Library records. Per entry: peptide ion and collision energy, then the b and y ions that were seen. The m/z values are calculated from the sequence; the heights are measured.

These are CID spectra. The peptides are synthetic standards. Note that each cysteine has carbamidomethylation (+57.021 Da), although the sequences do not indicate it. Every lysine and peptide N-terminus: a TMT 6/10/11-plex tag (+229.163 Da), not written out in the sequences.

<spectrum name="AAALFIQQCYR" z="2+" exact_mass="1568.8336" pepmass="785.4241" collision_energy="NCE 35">
<peak_mz>301.207 338.182 372.244 443.282 498.213 507.745 556.366 626.271 703.434 754.330 816.518 867.414 944.577 1014.483 1072.635 1127.567 1198.604 1232.666 1269.641 1395.729</peak_mz>
<RelativeIntensity>370 40 540 780 90 10 850 170 960 520 550 490 400 1000 170 570 540 90 590 90</RelativeIntensity>
<label>"b1" "y2" "b2" "b3" "y3" "y7^2+" "b4" "y4" "b5" "y5" "b6" "y6" "b7" "y7" "b8" "y8" "y9" "b9" "y10" "b10"</label>
</spectrum>

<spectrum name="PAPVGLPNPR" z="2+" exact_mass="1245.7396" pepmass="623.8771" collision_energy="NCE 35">
<peak_mz>272.172 327.223 376.724 398.260 483.267 495.313 594.381 596.352 651.403 653.373 752.441 764.487 849.494 861.540 920.531 975.582 1072.635</peak_mz>
<RelativeIntensity>60 30 40 450 140 20 240 60 140 120 30 480 1000 10 130 230 40</RelativeIntensity>
<label>"y2" "b1" "y7^2+" "b2" "y4" "b3" "b4" "y5" "b5" "y6" "y7" "b6" "y8" "b7" "y9" "b8" "b9"</label>
</spectrum>

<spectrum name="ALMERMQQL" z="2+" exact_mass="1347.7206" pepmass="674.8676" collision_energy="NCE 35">
<peak_mz>260.160 301.207 414.291 415.741 481.262 545.332 609.320 804.403 830.476 935.444 961.516 1048.528 1089.575</peak_mz>
<RelativeIntensity>56 250 278 250 83 750 1000 139 56 306 56 361 83</RelativeIntensity>
<label>"y2" "b1" "b2" "b5^2+" "b6^2+" "b3" "b8^2+" "y6" "b5" "y7" "b6" "y8" "b7"</label>
</spectrum>

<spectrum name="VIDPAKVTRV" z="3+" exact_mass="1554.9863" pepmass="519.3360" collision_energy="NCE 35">
<peak_mz>329.239 442.323 500.329 541.852 557.350 557.843 591.387 614.385 641.910</peak_mz>
<RelativeIntensity>20 30 700 30 1000 310 20 20 10</RelativeIntensity>
<label>"b1" "b2" "y7^2+" "b6^2+" "b3" "y8^2+" "b7^2+" "y9^2+" "b8^2+"</label>
</spectrum>

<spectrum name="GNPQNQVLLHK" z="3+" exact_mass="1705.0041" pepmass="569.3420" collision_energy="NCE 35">
<peak_mz>257.171 287.192 376.276 401.235 419.789 498.287 513.335 540.840 626.346 653.396 665.875 710.417 739.503 740.389 838.571 868.447 966.630 967.516 1080.673 1193.684</peak_mz>
<RelativeIntensity>290 11 581 312 54 32 1000 215 806 75 97 11 473 280 97 204 22 172 118 118</RelativeIntensity>
<label>"y2^2+" "b1" "y1" "b2" "y5^2+" "b3" "y2" "y7^2+" "b4" "y9^2+" "b10^2+" "y10^2+" "y4" "b5" "y5" "b6" "y6" "b7" "y7" "b9"</label>
</spectrum>